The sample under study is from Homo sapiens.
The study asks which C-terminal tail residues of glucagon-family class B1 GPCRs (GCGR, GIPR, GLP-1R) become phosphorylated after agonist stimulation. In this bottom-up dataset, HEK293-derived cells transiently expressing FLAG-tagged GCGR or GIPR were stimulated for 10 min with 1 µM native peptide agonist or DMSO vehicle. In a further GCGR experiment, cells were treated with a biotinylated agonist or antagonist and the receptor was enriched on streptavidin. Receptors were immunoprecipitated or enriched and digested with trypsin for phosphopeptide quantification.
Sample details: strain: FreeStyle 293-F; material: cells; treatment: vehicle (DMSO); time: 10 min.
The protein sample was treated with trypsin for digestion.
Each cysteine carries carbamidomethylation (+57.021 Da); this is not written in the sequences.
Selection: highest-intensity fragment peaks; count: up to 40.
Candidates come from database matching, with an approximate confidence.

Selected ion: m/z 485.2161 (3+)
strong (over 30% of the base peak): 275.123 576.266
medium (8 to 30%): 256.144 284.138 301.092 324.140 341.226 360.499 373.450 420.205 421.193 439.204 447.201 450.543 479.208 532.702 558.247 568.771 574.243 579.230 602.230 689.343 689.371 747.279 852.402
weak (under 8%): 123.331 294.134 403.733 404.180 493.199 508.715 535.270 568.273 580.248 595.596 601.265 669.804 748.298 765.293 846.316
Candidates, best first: {"ASCPWYLPWHH": "99%"}
Modified residues: only the fixed ones
Chemical formula: C70H88N18O15S
Calculated mass: 1452.6397 Da
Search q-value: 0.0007
From protein: Gastric inhibitory polypeptide receptor (GIPR, P48546)
Protein positions: 82-92
Species: Homo sapiens
Precursor neutral mass: 1452.626 Da
Specificity: one end was not made by the enzyme
Residues the ladder does not order: A1-C3, P4-W5, W9-H11
Labelled peaks:
y2-H2O: 275.123
b3-H2O: 301.092
internal-PWH: 421.193
y3: 479.208
y4-H2O: 558.247
y8(2+): 568.273
y4: 576.266
b5: 602.230
y5: 689.343
b6-H2O: 747.279
b6: 765.293
y6: 852.402